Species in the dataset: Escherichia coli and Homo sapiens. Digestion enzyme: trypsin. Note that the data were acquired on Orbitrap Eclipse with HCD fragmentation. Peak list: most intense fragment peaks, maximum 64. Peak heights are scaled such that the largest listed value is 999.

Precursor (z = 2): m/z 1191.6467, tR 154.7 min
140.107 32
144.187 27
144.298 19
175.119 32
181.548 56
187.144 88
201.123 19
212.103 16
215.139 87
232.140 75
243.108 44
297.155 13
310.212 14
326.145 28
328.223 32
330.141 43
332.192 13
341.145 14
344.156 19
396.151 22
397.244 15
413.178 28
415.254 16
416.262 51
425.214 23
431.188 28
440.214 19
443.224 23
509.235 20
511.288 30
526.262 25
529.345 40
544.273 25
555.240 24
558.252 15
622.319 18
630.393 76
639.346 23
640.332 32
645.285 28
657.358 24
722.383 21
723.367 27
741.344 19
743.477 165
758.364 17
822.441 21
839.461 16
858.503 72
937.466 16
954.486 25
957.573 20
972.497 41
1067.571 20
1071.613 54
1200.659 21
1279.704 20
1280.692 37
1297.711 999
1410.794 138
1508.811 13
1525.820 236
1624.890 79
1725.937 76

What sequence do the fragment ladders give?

From precursor m/z 1191.6467 and charge 2+, the neutral mass comes to 2381.279 Da.

y series, reading in from the C-terminus, initial value water plus a proton (19.018):
y1 175.119: +156.101 = R
y2 232.140: +57.021 = G
y ion 416.262: +184.122 = a gap consistent with A + L/I
y ion 529.345: +113.083 = L/I
y ion 630.393: +101.048 = T
y ion 743.477: +113.084 = L/I
y ion 858.503: +115.026 = D
y ion 957.573: +99.070 = V
y ion 1071.613: +114.040 = N
y ion 1200.659: +129.046 = E
y ion 1297.711: +97.052 = P
y ion 1410.794: +113.083 = L/I
y ion 1525.820: +115.026 = D
y ion 1624.890: +99.070 = V
y ion 1725.937: +101.047 = T
From the last y ion up to MH+: 656.35 = a gap of unknown composition

From a start of one proton (1.007), the b ions read from the N-terminal end:
b2 215.139: +214.132 = a gap consistent with L/I + T
b3 328.223: +113.084 = L/I
b4 415.254: +87.031 = S
b6 657.358: +242.104 = a gap consistent with N + Q
b ion 972.497: +315.139 = a gap consistent with E + W

That gives {214.132}LS{242.104}TVDLPENVDLTL{184.122}GR; these steps do not settle the rest. I and L are not distinguished.

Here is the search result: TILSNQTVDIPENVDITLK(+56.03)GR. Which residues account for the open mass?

214.132 Da is TI, whose residues add up to 214.132.
242.104 Da is NQ, whose residues add up to 242.102.
184.122 Da is K(+56.03), whose residues add up to 184.121.
Calculated mass 2381.280 Da; observed 2381.279 Da.

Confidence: fairly high, 90%
What each peak is:
175.119 → y1
187.144 → a2
201.123 → LS internal
215.139 → b2
232.140 → y2
243.108 → NQ internal
310.212 → b3-H2O
326.145 → NQT-H2O internal
328.223 → b3
330.141 → SNQ internal
341.145 → PEN internal
344.156 → NQT internal
397.244 → b4-H2O
415.254 → b4
416.262 → y3
431.188 → SNQT internal
440.214 → PENV internal
443.224 → LSNQ internal
511.288 → b5-H2O
529.345 → y4
555.240 → PENVD internal
630.393 → y5
639.346 → b6-H2O
640.332 → b6-NH3
657.358 → b6
743.477 → y6
839.461 → b8-H2O
858.503 → y7
954.486 → b9-H2O
957.573 → y8
972.497 → b9
1067.571 → b10-H2O
1071.613 → y9
1200.659 → y10
1279.704 → y11-H2O
1280.692 → y11-NH3
1297.711 → y11
1410.794 → y12
1525.820 → y13
1624.890 → y14
1725.937 → y15